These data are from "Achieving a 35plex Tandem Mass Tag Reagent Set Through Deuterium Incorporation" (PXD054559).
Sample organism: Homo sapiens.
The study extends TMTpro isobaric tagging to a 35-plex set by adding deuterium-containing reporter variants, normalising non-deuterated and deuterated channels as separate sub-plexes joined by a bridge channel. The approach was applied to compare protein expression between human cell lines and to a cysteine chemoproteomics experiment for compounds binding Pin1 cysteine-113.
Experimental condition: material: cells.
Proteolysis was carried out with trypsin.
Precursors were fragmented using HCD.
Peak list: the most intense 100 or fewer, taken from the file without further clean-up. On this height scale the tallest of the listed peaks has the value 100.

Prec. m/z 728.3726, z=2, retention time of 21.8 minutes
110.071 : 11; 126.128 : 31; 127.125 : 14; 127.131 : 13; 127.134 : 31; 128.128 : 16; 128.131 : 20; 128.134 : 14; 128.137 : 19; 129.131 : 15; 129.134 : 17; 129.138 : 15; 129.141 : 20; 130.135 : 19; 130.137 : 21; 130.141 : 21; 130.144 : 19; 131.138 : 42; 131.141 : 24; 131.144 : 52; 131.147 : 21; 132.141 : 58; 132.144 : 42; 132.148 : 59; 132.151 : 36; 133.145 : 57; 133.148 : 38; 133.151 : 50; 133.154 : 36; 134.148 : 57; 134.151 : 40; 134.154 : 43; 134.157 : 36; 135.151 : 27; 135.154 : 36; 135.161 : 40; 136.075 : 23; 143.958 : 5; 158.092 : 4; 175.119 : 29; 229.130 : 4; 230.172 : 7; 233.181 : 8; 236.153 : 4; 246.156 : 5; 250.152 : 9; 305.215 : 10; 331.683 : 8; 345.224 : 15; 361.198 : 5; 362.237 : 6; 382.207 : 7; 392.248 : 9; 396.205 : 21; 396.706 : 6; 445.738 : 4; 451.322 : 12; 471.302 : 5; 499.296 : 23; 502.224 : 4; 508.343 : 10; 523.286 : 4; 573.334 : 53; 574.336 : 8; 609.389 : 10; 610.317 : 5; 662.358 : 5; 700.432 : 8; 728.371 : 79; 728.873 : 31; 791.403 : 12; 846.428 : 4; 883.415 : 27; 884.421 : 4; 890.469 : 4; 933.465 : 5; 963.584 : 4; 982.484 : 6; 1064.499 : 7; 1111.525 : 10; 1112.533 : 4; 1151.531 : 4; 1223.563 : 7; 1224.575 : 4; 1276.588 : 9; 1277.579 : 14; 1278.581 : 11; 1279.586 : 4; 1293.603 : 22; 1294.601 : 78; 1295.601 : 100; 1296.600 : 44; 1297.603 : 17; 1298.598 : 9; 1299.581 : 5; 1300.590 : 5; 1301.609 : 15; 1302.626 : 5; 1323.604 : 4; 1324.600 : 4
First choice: [+304.2071]-SMSSADVEVAR - 99%
Modified residues: a TMTpro tag on the N-terminus
Elemental formula: C53[13C]7H103N15[15N]2O22S
Calculated monoisotopic mass: 1454.7360 Da
Intensity explained: 71%
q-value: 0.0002
Protein: Isoform 5 of BAR/IMD domain-containing adapter protein 2 (BAIAP2, Q9UQB8-5)
Residues: 509-519
Residues the ladder does not order: S4-D6
Interpreted peaks: 175.119 [y1], 246.156 [y2], 345.224 [y3], 573.334 [y5], 846.428 [y8], 933.465 [y9], 1064.499 [y10], 392.248 [b1], 523.286 [b2], 610.317 [b3], 883.415 [b6], 982.484 [b7], 1111.525 [b8], 158.092 [y1-NH3], 229.130 [y2-NH3], 728.371 [precursor^2+], 305.215 [cleaved tag], 126.128 [reporter ion], 127.125 [reporter ion], 127.131 [reporter ion], 127.134 [reporter ion], 128.128 [reporter ion], 128.131 [reporter ion], 128.134 [reporter ion], 128.137 [reporter ion], 129.131 [reporter ion], 129.134 [reporter ion], 129.138 [reporter ion], 129.141 [reporter ion], 130.135 [reporter ion], 130.137 [reporter ion], 130.141 [reporter ion], 130.144 [reporter ion], 131.138 [reporter ion], 131.141 [reporter ion], 131.144 [reporter ion], 131.147 [reporter ion], 132.141 [reporter ion], 132.144 [reporter ion], 132.148 [reporter ion], 132.151 [reporter ion], 133.145 [reporter ion], 133.148 [reporter ion], 133.151 [reporter ion], 133.154 [reporter ion], 134.148 [reporter ion], 134.151 [reporter ion], 134.154 [reporter ion], 134.157 [reporter ion], 135.151 [reporter ion], 135.154 [reporter ion], 135.161 [reporter ion], 574.336 [y5 isotope], 728.873 [precursor^2+ isotope], 884.421 [b6 isotope], 1112.533 [b8 isotope]